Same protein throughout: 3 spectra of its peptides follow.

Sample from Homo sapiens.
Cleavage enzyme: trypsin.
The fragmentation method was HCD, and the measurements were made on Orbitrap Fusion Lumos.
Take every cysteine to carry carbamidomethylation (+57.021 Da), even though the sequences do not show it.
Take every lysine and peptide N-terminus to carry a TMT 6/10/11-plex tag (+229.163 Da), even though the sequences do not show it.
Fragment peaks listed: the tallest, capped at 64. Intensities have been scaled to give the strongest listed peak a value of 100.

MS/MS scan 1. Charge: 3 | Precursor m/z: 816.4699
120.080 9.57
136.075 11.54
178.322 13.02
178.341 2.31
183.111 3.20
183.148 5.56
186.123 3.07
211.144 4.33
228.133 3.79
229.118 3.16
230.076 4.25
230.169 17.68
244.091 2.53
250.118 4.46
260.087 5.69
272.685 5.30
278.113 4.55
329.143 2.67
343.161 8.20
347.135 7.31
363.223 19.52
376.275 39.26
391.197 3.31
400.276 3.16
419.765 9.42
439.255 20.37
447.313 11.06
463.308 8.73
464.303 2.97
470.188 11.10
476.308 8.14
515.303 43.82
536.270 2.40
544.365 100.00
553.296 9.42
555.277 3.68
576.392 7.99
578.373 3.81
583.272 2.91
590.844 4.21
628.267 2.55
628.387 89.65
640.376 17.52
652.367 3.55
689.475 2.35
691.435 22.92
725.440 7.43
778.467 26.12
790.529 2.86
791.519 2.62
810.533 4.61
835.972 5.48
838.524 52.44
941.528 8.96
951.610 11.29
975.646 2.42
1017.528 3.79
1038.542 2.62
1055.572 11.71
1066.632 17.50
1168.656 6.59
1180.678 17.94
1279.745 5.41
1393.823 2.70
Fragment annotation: 376.28 -> y1+ +K, 447.31 -> y2+ +A, 544.37 -> y3+ +P, 272.69 -> y3++, 691.44 -> y4+ +F, 778.47 -> y5+ +S, 941.53 -> y6+ +Y, 1055.57 -> y7+ +N, 1168.66 -> y8+ +I, 400.28 -> b2+ +GL, 515.30 -> b3+ +D, 628.39 -> b4+ +I, 725.44 -> b5+ +P, 838.52 -> b6+ +L, 951.61 -> b7+ +L, 1066.63 -> b8+ +D, 1180.68 -> b9+ +N, 1279.75 -> b10+ +V, 1038.54 -> y7-NH3+, 810.53 -> a6+, 183.15 -> internal IP-CO, 211.14 -> internal IP, 228.13 -> internal IN, 229.12 -> internal LD, 230.08 -> internal DN, 250.12 -> internal NY-CO, 278.11 -> internal NY, 329.14 -> internal DNV, 343.16 -> internal LDN, 391.20 -> internal INY, 439.26 -> internal LDIP, 553.30 -> internal PLLDN, 652.37 -> internal PLLDNV, 120.08 -> F immonium, 136.08 -> Y immonium, 230.17 -> whole tag
Best hit: GLDIPLLDNVINYSFPAK
Est. probability: 99%
Next best: nothing close

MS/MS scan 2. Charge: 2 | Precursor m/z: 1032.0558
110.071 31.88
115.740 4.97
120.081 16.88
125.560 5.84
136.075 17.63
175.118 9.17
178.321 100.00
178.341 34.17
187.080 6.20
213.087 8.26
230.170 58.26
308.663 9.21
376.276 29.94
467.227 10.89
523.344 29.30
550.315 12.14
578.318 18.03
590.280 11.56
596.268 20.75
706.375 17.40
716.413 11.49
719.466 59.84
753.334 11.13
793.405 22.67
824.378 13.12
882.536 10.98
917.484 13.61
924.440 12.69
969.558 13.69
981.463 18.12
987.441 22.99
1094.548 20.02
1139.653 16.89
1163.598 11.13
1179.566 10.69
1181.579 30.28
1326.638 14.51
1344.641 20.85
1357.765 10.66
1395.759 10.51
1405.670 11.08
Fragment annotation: 376.28 -> y1+ +K, 523.34 -> y2+ +F, 719.47 -> y4+ +PV, 882.54 -> y5+ +Y, 969.56 -> y6+ +S, 1139.65 -> y8+ +GL, 578.32 -> b4+, 706.38 -> b5+ +Q, 793.41 -> b6+ +S, 924.44 -> b7+ +M, 981.46 -> b8+ +G, 1094.55 -> b9+ +L, 1181.58 -> b10+ +S, 1344.64 -> b11+ +Y, 1326.64 -> b11-H2O+, 550.32 -> a4+, 120.08 -> F immonium, 136.08 -> Y immonium, 230.17 -> whole tag
Best hit: SGGFQSMGLSYPVFK
Est. probability: 99%
Next best: nothing close

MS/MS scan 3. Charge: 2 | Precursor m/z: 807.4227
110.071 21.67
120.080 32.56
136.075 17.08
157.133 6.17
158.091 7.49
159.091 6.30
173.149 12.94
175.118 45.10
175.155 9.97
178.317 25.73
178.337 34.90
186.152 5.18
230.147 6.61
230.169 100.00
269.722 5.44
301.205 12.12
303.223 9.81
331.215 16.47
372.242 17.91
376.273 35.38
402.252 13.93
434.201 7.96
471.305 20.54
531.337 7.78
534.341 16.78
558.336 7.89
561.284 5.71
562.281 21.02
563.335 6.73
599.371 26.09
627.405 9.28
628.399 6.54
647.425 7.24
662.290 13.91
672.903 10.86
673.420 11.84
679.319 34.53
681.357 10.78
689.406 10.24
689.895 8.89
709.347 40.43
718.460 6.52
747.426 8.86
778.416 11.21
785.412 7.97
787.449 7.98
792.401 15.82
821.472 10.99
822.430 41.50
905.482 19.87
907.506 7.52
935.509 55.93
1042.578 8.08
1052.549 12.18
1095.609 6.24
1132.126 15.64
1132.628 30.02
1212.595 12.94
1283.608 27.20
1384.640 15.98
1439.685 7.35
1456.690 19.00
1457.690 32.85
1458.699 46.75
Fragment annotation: 175.12 -> y1+ +R, 679.32 -> y5+, 792.40 -> y6+ +L, 905.48 -> y7+ +L, 1052.55 -> y8+ +F, 1212.60 -> y9+ +C, 1283.61 -> y10+ +A, 331.22 -> b1+ +T, 402.25 -> b2+ +A, 562.28 -> b3+ +C, 709.35 -> b4+ +F, 822.43 -> b5+ +L, 935.51 -> b6+ +L, 158.09 -> y1-NH3+, 434.20 -> y3-NH3+, 662.29 -> y5-NH3+, 303.22 -> a1+, 681.36 -> a4+, 120.08 -> F immonium, 230.17 -> whole tag
Best hit: TACFLLPMFER
Est. probability: 99%
Next best: nothing close

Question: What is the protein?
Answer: ATP-dependent RNA helicase DDX54 (DDX54, Q8TDD1).

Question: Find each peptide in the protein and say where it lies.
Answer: SGGFQSMGLSYPVFK (95-109), TACFLLPMFER (147-157), GLDIPLLDNVINYSFPAK (401-418).

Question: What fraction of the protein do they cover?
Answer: The peptides include 44 of the 881 residues of the protein (5%).